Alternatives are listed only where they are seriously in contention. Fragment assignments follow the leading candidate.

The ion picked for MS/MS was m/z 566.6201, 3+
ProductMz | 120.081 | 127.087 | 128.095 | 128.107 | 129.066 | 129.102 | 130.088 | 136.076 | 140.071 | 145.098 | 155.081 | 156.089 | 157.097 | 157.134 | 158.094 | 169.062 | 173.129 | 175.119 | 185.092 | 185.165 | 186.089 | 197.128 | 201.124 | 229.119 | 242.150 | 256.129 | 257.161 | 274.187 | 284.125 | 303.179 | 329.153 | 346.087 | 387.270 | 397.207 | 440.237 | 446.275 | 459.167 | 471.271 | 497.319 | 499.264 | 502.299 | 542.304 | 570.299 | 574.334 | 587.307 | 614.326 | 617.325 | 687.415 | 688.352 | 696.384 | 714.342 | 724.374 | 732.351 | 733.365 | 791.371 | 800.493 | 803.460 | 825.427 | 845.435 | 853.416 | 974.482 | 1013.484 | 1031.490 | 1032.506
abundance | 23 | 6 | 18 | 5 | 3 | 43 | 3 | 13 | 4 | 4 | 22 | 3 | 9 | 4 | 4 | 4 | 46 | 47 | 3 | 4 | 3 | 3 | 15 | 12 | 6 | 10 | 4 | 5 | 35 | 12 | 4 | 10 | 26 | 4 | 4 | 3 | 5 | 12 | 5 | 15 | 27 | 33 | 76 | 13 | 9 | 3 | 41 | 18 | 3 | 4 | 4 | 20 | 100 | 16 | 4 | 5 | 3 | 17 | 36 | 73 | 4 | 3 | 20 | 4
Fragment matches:
y1: 175.119
y2: 274.187
y3: 387.270
y4: 502.299
y5: 617.325
y6: 732.351
y7: 845.435
y8: 974.482
y9: 1031.490
b3: 329.153
b5: 499.264
b6: 570.299
b8: 724.374
b9: 853.416
y1-NH3: 158.094
y2-NH3: 257.161
y6-H2O: 714.342
y9-H2O: 1013.484
a6: 542.304
a9: 825.427
int(PG-CO): 127.087
int(PG): 155.081
int(ID-CO): 201.124
int(ID): 229.119
int(GLA): 242.150
int(PGE): 284.125
int(DDD): 346.087
int(PGEI): 397.207
Putative peptide: GDRGLAPGEIDDDIVR
Chance of being right: 99%
Next best: n/a
Modified residues: none
Calculated mass: 1696.8380 Da
Precursor error: +0.3 ppm
Bond coverage: 12 of 15
Precursor neutral mass: 1696.838 Da
Order not shown by the fragments: G1-R3, G4-L5

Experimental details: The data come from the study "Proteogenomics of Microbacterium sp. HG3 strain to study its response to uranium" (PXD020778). Source species: Microbacterium sp. Proteins were separated by SDS-PAGE, gel bands were excised and digested with trypsin, and peptides were analysed by nanoLC-MS/MS with a 180-min gradient on a Q Exactive HF. Digestion enzyme: trypsin. The instrument in this experiment was Q Exactive HF.